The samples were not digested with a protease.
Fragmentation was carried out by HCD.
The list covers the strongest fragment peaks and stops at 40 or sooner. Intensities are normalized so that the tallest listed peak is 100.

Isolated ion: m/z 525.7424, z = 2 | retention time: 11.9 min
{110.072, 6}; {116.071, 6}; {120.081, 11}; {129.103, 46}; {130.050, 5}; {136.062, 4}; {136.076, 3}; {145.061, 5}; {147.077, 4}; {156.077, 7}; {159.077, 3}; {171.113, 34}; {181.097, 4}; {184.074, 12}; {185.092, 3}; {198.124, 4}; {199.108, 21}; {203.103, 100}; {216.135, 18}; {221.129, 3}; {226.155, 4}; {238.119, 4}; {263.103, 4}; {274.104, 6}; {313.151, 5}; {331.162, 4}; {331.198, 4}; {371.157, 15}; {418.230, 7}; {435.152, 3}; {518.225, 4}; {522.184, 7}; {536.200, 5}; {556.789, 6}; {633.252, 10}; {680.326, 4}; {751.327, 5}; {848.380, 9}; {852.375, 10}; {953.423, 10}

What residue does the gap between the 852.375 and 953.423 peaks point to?
The step is 101.048; threonine (T) has residue mass 101.048 and matches it.

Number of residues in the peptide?
Number of residues: 10.

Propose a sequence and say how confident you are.
- PTGDFDSKPS (confidence 0.99)

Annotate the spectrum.
120.081: F immonium
159.077: int(TG)
171.113: a(2)
181.097: b(2)-H2O
185.092: y(2)-H2O
198.124: int(SK-H2O)
199.108: b(2)
203.103: y(2)
216.135: int(SK)
226.155: int(KP)
238.119: b(3)-H2O
263.103: int(DF)
274.104: int(TGD)
313.151: int(DSK-H2O)
331.162: int(DSK)
331.198: y(3)
371.157: b(4)
418.230: y(4)
435.152: int(GDFD)
518.225: b(5)
633.252: b(6)
680.326: y(6)
848.380: b(8)
852.375: y(8)
953.423: y(9)